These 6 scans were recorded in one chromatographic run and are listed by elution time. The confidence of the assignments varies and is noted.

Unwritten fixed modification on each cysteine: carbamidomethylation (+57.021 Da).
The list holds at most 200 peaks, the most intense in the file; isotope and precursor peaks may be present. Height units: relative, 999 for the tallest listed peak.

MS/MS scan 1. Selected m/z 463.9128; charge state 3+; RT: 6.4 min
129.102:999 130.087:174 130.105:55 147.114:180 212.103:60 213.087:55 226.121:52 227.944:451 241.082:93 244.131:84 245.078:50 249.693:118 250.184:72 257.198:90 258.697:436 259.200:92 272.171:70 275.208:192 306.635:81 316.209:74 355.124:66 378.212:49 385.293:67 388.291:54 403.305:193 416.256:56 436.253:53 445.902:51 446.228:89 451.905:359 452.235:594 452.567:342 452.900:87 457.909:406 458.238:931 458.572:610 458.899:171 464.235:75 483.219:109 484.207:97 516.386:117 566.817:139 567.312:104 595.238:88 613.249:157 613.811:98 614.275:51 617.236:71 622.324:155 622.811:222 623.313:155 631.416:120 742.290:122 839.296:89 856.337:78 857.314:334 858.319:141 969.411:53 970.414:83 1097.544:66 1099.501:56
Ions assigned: no assignments
Match: no confident match

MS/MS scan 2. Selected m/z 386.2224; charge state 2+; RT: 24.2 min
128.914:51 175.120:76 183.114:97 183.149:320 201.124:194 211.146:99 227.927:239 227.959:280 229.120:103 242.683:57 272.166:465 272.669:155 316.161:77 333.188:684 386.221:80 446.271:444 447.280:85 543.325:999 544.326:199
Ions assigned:
175.120	y1
333.188	y3
446.271	y4
543.325	y5
272.166	y5(2+)
229.120	b2
316.161	y3-NH3
201.124	a2
386.221	precursor(2+)
183.149	internal PI-CO
211.146	internal PI
272.669	y5(2+) iso1
544.326	y5 iso1
Match: LDPITGR 0.65; else another sequence or form 0.35

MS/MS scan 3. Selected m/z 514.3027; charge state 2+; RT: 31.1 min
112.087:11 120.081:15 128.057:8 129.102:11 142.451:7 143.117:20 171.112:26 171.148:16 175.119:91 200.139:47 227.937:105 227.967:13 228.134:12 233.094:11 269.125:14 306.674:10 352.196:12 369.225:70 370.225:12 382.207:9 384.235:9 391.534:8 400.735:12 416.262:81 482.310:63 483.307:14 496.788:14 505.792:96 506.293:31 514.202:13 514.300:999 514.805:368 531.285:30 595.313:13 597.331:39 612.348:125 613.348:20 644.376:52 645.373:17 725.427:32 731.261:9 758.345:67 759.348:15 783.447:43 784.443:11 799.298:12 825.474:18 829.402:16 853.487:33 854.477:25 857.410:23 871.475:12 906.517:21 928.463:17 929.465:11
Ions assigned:
175.119	y1
416.262	y3
531.285	y4
644.376	y5
400.735	y6(2+)
228.134	b2
384.235	b3
612.348	b5
306.674	b5(2+)
725.427	b6
853.487	b7
783.447	y6-NH3
595.313	b5-NH3
200.139	a2
505.792	precursor-NH3(2+)
514.300	precursor(2+)
112.087	imm R-NH3
506.293	precursor-NH3(2+) iso1
514.805	precursor(2+) iso1
613.348	b5 iso1
645.373	y5 iso1
784.443	y6-NH3 iso1
Match: NLRLDLQR 0.85; else another sequence or form 0.15

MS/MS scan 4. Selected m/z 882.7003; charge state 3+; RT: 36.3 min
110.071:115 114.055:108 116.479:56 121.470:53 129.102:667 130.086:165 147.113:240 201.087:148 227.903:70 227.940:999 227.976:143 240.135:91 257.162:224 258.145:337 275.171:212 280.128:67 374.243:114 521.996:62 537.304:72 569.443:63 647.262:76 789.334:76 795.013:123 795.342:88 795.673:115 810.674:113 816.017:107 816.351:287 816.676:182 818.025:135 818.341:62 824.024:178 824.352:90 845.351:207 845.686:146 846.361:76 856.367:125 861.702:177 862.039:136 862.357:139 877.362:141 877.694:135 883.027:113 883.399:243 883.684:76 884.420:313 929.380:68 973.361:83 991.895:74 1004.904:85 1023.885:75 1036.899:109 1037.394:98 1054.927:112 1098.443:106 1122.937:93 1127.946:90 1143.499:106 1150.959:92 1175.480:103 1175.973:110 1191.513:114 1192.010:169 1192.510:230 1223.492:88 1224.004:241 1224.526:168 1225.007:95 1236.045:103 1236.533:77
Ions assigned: no assignments
Match: not identified

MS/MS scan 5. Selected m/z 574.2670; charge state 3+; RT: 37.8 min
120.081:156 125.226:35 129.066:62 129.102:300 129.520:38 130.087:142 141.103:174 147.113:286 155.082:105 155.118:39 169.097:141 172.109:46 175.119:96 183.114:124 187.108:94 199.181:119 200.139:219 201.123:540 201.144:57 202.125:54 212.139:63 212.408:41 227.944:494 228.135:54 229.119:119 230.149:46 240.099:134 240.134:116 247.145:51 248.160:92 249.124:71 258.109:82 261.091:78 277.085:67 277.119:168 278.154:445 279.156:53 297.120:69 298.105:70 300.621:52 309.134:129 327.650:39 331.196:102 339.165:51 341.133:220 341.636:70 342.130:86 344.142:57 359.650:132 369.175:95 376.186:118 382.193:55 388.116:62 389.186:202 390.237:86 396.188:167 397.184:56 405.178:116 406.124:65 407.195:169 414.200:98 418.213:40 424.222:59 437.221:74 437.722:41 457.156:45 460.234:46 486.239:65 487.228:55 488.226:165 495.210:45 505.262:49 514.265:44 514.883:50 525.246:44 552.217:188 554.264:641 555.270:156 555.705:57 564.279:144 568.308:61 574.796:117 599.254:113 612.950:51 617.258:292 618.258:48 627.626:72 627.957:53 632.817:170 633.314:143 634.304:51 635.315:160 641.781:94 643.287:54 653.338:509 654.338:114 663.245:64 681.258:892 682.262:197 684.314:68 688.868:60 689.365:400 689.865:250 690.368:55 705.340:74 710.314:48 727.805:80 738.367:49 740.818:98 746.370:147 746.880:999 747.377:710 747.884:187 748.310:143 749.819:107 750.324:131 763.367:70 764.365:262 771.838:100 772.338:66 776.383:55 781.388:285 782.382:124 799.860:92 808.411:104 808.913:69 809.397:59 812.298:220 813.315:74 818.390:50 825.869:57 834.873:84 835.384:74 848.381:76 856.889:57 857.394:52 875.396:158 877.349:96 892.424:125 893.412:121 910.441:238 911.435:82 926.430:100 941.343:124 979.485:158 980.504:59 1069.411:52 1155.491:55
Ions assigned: no assignments
Match: no peptide assigned

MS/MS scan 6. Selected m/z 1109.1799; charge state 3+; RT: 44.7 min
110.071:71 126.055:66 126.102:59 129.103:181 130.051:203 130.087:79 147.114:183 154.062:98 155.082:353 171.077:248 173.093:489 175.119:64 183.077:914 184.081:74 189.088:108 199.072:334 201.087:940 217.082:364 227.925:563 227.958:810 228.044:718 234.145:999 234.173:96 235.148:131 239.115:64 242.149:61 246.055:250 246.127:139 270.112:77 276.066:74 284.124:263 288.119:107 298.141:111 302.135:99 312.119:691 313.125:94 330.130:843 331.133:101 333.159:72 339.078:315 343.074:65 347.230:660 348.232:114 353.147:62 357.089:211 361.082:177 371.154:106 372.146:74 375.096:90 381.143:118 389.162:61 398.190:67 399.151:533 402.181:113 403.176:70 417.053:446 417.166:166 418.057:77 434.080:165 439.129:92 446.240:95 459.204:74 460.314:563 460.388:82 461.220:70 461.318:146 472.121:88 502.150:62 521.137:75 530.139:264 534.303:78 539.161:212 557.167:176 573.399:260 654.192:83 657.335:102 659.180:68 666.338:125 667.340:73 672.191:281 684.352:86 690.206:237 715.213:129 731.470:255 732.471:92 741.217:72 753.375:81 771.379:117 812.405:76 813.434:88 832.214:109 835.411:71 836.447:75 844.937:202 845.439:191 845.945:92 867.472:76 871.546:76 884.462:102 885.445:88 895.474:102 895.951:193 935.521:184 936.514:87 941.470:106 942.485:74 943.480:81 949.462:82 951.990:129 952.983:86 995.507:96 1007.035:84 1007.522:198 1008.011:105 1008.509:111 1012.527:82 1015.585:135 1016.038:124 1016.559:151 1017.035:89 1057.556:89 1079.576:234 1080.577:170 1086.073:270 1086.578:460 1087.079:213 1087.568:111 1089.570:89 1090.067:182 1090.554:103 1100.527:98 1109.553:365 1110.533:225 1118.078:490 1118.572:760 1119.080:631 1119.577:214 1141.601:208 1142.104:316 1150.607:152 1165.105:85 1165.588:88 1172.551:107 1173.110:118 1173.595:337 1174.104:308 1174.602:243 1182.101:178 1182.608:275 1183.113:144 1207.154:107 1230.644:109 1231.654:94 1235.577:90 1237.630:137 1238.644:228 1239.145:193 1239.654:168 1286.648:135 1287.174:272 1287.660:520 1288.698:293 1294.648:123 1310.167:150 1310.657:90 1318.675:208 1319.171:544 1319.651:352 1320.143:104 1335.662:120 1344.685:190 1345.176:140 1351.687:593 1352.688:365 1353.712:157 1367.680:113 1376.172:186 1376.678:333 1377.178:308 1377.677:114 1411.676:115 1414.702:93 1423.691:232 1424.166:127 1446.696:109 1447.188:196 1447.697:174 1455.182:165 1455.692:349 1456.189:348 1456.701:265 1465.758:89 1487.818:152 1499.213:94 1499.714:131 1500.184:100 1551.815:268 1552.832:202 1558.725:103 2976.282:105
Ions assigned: no assignments
Match: unknown
Some peaks fit a peptide that may have been co-isolated: EAESCDCLQGFQLTHSLGGGTGSGM[+15.9949]GTLLISK [z=3] - y1 147.114, b2 201.087, y2 234.145, b3 330.130, y3 347.230, y4 460.314, y5 573.399, y7 731.470, y9 935.521, y11 1079.576, y15 1351.687, y17 1551.815

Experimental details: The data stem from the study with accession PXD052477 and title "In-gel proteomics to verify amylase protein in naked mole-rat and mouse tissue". Organisms in this study: Mus musculus and Heterocephalus glaber. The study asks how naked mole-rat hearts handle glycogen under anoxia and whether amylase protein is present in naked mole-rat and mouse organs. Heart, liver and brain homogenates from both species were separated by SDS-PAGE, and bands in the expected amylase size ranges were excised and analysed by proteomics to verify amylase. Sample conditions: extract: in-gel tryptic digest. Proteins were cut into peptides with trypsin. For these measurements the instrument was Orbitrap Exploris 480 and fragmentation was done by HCD.